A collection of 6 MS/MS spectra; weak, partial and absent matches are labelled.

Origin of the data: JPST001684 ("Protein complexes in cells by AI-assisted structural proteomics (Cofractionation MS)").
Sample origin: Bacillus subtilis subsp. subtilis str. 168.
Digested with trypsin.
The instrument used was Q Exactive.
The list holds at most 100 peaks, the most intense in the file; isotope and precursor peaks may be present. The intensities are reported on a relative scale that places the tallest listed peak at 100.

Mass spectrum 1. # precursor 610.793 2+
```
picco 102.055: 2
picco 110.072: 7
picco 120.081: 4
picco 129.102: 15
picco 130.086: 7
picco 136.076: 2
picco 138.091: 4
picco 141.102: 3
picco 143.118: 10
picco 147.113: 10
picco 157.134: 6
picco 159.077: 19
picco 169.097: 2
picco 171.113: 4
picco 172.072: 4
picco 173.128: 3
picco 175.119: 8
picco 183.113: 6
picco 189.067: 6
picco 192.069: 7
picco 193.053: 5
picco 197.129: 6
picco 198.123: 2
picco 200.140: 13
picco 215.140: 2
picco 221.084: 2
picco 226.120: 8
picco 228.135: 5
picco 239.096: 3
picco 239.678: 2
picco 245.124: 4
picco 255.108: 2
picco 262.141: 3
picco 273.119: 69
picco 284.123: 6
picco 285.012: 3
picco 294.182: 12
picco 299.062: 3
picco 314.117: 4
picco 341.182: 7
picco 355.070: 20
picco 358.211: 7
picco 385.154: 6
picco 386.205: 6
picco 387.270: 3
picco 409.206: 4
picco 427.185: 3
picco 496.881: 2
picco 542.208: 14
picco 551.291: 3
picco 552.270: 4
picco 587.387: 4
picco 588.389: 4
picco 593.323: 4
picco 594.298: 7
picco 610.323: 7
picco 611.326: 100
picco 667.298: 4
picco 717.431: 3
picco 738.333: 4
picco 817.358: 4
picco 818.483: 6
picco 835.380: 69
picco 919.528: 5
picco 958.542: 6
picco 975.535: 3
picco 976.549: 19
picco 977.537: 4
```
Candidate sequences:
- TGNLPADE[Methyl]DFK, probability 0.80
Marked peaks: 147.113 (y1), 294.182 (y2), 409.206 (y3), 552.270 (y4), 667.298 (y5), 738.333 (y6), 835.380 (y7), 159.077 (b2), 273.119 (b3), 386.205 (b4), 129.102 (y1-H2O), 130.086 (y1-NH3), 255.108 (b3-H2O), 245.124 (a3), 358.211 (a4), 141.102 (int. PA-CO), 169.097 (int. PA), 172.072 (int. GN), 200.140 (int. NL-CO), 228.135 (int. NL), 284.123 (int. PAD), 427.185 (int. PADE[Methyl]), 542.208 (int. PADE[Methyl]D), 120.081 (imm(F))

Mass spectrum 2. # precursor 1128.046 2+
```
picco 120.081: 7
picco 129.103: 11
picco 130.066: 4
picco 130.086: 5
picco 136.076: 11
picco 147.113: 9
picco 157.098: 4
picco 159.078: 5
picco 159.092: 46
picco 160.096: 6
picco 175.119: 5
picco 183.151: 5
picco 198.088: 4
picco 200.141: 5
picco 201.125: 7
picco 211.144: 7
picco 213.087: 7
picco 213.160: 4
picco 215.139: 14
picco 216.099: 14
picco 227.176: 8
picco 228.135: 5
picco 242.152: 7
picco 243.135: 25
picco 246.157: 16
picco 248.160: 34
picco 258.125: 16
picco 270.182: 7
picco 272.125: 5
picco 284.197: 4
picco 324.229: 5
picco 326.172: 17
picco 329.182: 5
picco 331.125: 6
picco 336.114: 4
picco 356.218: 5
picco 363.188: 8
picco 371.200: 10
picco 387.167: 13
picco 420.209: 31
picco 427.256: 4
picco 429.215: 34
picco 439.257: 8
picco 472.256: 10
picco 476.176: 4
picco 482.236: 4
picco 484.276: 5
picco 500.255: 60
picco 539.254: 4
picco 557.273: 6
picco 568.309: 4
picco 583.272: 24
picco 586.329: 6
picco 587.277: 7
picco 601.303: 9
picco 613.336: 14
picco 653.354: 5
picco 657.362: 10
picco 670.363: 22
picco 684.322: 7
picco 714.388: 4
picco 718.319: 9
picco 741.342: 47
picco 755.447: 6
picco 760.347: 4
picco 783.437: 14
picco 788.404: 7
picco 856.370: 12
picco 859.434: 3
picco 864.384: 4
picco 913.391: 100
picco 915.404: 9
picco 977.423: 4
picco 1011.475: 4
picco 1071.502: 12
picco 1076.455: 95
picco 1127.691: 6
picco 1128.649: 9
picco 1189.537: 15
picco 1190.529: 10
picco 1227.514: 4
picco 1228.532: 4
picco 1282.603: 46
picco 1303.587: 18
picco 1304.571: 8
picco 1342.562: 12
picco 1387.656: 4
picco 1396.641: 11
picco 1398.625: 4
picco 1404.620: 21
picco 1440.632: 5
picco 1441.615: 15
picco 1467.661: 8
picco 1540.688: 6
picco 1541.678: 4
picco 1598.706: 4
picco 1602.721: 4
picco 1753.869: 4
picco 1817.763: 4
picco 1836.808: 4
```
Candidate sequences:
- DPIIFAMANPNPE[Methyl]IMPEDAR, probability 0.85
Protein's organism: Bacillus subtilis
Marked peaks: 175.119 (y1), 246.157 (y2), 587.277 (y5), 718.319 (y6), 1071.502 (y9), 1282.603 (y11), 1396.641 (y12), 1467.661 (y13), 1598.706 (y14), 213.087 (b2), 326.172 (b3), 439.257 (b4), 586.329 (b5), 657.362 (b6), 788.404 (b7), 859.434 (b8), 568.309 (b5-H2O), 120.081 (imm(F))

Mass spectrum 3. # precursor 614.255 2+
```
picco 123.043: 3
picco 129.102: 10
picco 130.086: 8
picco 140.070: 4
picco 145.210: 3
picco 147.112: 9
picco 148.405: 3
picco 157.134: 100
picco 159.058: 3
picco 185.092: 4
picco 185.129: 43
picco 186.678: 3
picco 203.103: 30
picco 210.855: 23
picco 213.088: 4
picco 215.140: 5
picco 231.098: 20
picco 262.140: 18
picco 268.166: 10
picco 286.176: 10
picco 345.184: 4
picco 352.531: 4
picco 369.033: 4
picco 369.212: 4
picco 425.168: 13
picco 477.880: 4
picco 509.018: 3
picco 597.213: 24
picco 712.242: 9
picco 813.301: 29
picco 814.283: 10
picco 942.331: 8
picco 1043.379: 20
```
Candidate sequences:
- ALTETDGDM[Dioxidation]DK, probability 0.90
Protein's organism: Bacillus subtilis
Marked peaks: 147.112 (y1), 262.140 (y2), 425.168 (y3), 597.213 (y5), 712.242 (y6), 813.301 (y7), 942.331 (y8), 1043.379 (y9), 185.129 (b2), 286.176 (b3), 129.102 (y1-H2O), 130.086 (y1-NH3), 268.166 (b3-H2O), 157.134 (a2), 203.103 (int. TE-CO), 213.088 (int. TE-H2O), 215.140 (int. LT), 231.098 (int. TE)

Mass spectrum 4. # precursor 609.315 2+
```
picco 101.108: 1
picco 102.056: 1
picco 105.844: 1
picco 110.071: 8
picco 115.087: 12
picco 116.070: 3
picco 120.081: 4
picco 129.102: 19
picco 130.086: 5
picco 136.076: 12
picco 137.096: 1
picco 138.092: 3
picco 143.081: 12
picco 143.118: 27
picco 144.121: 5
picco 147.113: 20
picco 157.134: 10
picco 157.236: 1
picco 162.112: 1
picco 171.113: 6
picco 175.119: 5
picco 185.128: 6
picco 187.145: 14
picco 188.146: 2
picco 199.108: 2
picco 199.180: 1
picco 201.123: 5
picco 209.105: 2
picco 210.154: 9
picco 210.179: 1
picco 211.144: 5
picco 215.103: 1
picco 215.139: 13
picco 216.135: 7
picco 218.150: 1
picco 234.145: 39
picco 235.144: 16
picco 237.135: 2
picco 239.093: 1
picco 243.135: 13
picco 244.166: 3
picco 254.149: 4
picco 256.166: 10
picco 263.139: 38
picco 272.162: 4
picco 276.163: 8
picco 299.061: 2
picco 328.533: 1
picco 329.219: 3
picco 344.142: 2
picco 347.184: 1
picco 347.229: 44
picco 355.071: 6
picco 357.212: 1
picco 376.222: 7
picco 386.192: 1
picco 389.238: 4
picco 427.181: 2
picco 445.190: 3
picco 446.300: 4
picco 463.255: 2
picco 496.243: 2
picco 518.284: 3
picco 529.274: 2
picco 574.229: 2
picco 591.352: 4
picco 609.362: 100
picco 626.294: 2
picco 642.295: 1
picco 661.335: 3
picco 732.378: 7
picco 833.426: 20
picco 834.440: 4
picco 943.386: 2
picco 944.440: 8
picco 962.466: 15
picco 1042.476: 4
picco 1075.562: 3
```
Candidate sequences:
- AALETAE[Methyl]EIEK, probability 0.85
Protein's organism: Bacillus subtilis
Marked peaks: 147.113 (y1), 389.238 (y3), 518.284 (y4), 661.335 (y5), 732.378 (y6), 833.426 (y7), 962.466 (y8), 1075.562 (y9), 143.081 (b2), 256.166 (b3), 129.102 (y1-H2O), 130.086 (y1-NH3), 529.274 (y9-H2O²⁺), 115.087 (a2), 344.142 (int. AE[Methyl]E), 386.192 (int. E[Methyl]EI), 445.190 (int. ETAE[Methyl]), 101.108 (imm(K)), 102.056 (imm(E))

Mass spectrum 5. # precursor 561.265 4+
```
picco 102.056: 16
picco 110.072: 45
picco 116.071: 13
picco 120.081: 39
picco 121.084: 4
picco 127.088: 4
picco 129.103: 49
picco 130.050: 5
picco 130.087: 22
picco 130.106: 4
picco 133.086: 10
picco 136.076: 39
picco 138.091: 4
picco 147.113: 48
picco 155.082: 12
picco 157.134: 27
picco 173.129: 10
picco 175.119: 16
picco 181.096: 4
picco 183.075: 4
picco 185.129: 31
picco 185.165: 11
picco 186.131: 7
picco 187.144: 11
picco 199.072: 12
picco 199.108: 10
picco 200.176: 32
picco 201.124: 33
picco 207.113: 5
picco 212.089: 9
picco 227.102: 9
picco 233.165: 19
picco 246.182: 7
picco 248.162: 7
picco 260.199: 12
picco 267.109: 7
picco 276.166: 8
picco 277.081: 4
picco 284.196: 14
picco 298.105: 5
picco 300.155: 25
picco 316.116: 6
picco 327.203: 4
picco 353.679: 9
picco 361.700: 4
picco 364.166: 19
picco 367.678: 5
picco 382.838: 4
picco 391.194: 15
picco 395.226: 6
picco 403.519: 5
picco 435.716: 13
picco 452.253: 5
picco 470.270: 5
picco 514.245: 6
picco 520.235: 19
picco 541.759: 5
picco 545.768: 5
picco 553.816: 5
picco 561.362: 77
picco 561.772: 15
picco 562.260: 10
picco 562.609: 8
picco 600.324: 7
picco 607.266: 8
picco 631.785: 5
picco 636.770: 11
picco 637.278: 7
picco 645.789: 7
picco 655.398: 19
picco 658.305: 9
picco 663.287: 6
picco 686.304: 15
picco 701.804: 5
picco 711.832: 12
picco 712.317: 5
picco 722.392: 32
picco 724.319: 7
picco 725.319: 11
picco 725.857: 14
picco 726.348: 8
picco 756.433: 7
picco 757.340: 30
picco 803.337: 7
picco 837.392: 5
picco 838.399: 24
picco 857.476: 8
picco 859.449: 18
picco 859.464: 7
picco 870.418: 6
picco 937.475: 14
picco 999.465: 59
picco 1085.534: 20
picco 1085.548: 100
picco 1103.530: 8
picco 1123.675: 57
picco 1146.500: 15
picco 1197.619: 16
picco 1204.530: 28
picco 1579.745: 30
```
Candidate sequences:
- RLAEEYGDRFVNEE[Methyl]ESER, probability 0.70
- RLAEEYGDRFVNE[Methyl]EESER, probability 0.05
The fragments leave the site open.
Marked peaks under the best match: 175.119 (y1), 391.194 (y3), 520.235 (y4), 663.287 (y5), 712.317 (y11²⁺), 470.270 (b4), 300.155 (b5²⁺), 545.768 (b9²⁺), 725.857 (b12²⁺), 1579.745 (b13), 127.088 (b2-NH3²⁺), 452.253 (b4-H2O), 102.056 (imm(E)), 120.081 (imm(F)), 136.076 (imm(Y)), 121.084 (imm(F)+i)

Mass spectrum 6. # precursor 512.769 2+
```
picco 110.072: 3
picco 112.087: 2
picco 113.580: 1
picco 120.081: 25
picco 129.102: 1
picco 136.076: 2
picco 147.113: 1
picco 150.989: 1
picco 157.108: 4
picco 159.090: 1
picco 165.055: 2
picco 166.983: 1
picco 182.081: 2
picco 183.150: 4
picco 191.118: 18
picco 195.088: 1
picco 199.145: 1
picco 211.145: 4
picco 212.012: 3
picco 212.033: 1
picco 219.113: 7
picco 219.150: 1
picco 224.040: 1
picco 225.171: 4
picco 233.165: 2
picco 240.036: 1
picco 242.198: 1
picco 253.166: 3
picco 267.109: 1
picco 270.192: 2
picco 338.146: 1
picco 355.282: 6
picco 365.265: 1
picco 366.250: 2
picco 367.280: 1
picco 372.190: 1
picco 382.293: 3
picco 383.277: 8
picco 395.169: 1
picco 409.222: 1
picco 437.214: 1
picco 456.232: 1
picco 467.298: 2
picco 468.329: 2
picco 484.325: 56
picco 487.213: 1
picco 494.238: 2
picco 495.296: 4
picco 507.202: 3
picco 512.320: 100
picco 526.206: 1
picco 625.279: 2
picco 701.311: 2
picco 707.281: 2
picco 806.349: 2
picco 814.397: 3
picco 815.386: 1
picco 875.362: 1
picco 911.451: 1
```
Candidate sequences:
- LPLVDDQN[Ammonia-loss]K, probability 0.30
- LPLVDDQ[Ammonia-loss]NK, probability 0.10
The fragments leave the site open.
Marked peaks under the best match: 147.113 (y1), 372.190 (y3), 487.213 (y4), 701.311 (y6), 814.397 (y7), 911.451 (y8), 456.232 (y8²⁺), 211.145 (b2), 129.102 (y1-H2O), 183.150 (a2)